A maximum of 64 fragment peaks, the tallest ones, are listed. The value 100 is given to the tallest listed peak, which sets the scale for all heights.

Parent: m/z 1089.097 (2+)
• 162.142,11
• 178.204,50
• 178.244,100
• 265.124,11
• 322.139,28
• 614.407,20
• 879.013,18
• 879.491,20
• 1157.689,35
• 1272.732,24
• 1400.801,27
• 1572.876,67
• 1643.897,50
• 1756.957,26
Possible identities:
1) TYGVLAGDKDSIETIGIIGVR - 90%
PTMs: none
Formula: C96H161N25O32
Calculated monoisotopic mass: 2176.1739 Da
Backbone bonds with an ion: 8 of 20
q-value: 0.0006
Neutral mass: 2176.179 Da
Interpreted peaks: 322.139 [b3], 614.407 [y6], 1157.689 [y11], 1272.732 [y12], 1400.801 [y13], 1572.876 [y15], 1643.897 [y16], 1756.957 [y17]

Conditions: The sample originates from Pyropia haitanensis. Sample details: material: thalli; treatment: hydrated (control). The digesting enzyme was trypsin. The spectra come from Orbitrap Fusion Lumos, and fragmentation was by HCD.